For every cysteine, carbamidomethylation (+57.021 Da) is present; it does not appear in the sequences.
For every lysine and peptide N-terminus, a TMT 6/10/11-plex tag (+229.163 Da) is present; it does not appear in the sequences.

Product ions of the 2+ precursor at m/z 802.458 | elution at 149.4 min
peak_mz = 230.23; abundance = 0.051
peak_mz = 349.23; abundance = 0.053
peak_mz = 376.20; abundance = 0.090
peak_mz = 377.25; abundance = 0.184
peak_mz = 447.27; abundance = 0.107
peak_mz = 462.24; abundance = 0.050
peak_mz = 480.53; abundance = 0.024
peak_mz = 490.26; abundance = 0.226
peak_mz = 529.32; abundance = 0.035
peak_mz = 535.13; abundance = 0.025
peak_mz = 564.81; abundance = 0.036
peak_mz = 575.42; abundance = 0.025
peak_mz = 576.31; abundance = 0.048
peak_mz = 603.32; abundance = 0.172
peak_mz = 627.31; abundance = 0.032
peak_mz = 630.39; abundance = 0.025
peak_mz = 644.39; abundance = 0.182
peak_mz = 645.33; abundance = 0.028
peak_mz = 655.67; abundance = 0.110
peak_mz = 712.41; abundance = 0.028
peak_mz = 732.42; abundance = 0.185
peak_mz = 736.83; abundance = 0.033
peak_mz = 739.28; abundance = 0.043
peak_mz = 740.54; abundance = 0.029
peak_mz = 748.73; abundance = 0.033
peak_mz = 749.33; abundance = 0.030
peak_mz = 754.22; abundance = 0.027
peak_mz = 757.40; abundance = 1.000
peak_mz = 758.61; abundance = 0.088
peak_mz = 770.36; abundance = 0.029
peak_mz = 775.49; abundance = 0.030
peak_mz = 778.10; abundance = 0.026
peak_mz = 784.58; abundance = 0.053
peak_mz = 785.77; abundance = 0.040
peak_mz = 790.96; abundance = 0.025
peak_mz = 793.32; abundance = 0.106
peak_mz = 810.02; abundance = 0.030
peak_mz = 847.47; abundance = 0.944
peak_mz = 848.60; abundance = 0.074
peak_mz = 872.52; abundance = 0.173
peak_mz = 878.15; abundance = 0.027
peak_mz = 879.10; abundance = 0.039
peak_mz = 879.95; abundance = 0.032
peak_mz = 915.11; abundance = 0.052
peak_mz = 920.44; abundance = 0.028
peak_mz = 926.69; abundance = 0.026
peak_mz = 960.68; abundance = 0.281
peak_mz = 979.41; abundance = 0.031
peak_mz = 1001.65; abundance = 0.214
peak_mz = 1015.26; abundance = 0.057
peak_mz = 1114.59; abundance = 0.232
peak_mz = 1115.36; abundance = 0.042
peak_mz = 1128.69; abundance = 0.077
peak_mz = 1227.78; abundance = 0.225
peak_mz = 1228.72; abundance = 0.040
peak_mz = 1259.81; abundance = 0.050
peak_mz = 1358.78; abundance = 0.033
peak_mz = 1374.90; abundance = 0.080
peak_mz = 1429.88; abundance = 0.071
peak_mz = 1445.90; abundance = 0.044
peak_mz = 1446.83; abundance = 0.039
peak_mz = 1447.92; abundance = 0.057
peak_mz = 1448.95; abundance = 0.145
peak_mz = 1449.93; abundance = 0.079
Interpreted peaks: 349.23 -> a1+, 377.25 -> b1+, 462.24 -> a2+, 490.26 -> b2+, 529.32 -> y5-H2O+, 575.42 -> a3+, 603.32 -> b3+, 627.31 -> y6-NH3+, 644.39 -> y6+, 645.33 -> y6+ iso1, 732.42 -> b4+, 740.54 -> y7-NH3+, 757.40 -> y7+, 793.32 -> precursor-H2O++, 847.47 -> b5+, 848.60 -> b5+ iso1, 872.52 -> y8+, 960.68 -> b6+, 1001.65 -> y9+, 1114.59 -> y10+, 1128.69 -> b8+, 1227.78 -> y11+, 1228.72 -> y11+ iso1, 1259.81 -> b9+, 1358.78 -> b10+, 1429.88 -> b11+
What it could be:
1. FLLEDLPAMVAR (confidence 99%)
Monoisotopic mass: 1602.9006 Da | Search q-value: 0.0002 | Protein: Coatomer subunit gamma (PAPYR_2264, A0ABQ8UPY7) | Location: 655-666 | Neutral mass: 1602.901 Da | Order not shown by the fragments: P7-A8

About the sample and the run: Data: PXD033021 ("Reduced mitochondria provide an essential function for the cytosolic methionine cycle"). The sample under study is from Paratrimastix pyriformis. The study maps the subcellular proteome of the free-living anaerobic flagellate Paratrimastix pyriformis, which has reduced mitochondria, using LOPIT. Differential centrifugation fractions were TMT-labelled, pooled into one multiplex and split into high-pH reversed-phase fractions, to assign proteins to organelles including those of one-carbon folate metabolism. The peptides result from digestion with trypsin. Instrument and fragmentation method: Orbitrap Fusion, CID. Fragment masses are of low resolution, good to about 0.5 m/z.